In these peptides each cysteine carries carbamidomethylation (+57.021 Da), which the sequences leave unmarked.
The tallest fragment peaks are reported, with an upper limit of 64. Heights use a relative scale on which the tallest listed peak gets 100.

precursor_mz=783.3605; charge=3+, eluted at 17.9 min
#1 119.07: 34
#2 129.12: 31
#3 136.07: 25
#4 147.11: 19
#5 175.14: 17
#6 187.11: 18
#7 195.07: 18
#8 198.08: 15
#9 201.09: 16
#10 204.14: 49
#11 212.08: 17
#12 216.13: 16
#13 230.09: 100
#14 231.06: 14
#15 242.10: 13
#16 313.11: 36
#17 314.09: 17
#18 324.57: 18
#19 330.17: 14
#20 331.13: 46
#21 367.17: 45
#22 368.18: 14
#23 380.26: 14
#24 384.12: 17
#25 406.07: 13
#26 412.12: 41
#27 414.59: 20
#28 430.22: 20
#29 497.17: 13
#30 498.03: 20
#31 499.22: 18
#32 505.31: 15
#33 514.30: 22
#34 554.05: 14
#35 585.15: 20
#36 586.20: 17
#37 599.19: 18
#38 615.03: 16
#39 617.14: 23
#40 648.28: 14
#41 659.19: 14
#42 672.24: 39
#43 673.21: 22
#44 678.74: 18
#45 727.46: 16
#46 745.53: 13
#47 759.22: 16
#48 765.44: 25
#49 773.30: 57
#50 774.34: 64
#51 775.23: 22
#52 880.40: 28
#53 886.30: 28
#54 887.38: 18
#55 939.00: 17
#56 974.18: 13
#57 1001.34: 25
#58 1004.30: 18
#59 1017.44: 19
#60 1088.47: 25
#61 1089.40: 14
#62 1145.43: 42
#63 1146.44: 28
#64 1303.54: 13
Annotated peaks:
m/z 147.11: y1
m/z 204.14: y2
m/z 367.17: y3
m/z 585.15: y5
m/z 672.24: y6
m/z 773.30: y7
m/z 886.30: y8
m/z 1001.34: y9
m/z 1088.47: y10
m/z 1145.43: y11
m/z 1303.54: y13
m/z 230.09: b2
m/z 331.13: b3
m/z 430.22: b4
m/z 759.22: b7
m/z 129.12: y1-H2O
m/z 187.11: y2-NH3
m/z 678.74: y14-H2O++
m/z 212.08: b2-H2O
m/z 313.11: b3-H2O
m/z 412.12: b4-H2O
m/z 1017.44: a10
m/z 136.07: imm Y
m/z 368.18: y3 M+1
m/z 673.21: y6 M+1
m/z 887.38: y8 M+1
m/z 1089.40: y10 M+1
m/z 1146.44: y11 M+1
Candidates:
- TQTVSNQSQAGTGSDLTSSMYGK (very high)
Modified residues: none
Chemical formula: C94H154N28O40S
Monoisotopic mass: 2347.0598 Da
Precursor mass error: -0.0 ppm
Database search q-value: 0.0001
Taxon: Drosophila melanogaster
Measured neutral mass: 2347.060 Da
Residues whose order the peaks leave open: T1-Q2, S5-Q7, S8-A10, G11-T12, S19-M20

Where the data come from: Species in the dataset: Drosophila melanogaster and Homo sapiens. The sample: strain: S2. Digestion: trypsin. Acquisition instrument: Orbitrap Fusion. Expect fragment mass errors of up to 0.5 m/z.